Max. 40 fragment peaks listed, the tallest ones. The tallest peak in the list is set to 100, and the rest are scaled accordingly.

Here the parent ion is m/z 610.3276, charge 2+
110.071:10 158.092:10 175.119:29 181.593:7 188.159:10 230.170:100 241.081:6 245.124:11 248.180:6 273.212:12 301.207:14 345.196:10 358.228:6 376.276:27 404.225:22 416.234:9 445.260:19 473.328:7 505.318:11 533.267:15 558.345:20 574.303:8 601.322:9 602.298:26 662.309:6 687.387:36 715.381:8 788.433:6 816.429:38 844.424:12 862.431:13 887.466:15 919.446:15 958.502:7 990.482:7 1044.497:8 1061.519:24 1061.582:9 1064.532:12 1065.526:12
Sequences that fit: {"[+229.1629]-AGSIEEAASR": "very high"}
Calculated mass: 1218.6407 Da | Precursor error: -0.1 ppm | Intensity explained: 64% | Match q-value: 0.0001 | Precursor neutral mass: 1218.641 Da
Fragment annotation: 158.092 = y1-NH3 | 175.119 = y1 | 230.170 = whole tag | 245.124 = y2-NH3 | 273.212 = a1 | 301.207 = b1 | 358.228 = b2 | 404.225 = y4 | 445.260 = b3 | 533.267 = y5 | 558.345 = b4 | 601.322 = parent-H2O^2 | 662.309 = y6 | 687.387 = b5 | 788.433 = a6 | 816.429 = b6 | 862.431 = y8 | 887.466 = b7 | 919.446 = y9 | 958.502 = b8

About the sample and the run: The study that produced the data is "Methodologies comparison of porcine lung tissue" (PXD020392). Sample organism: Sus scrofa domesticus. Experimental condition: material: lung tissue; tmt mix: control and hydrogen sulfide inhalation lung samples; fraction: fraction 4. The peptides come from proteins digested with trypsin. Precursors were fragmented using HCD; instrument: Orbitrap Fusion Lumos.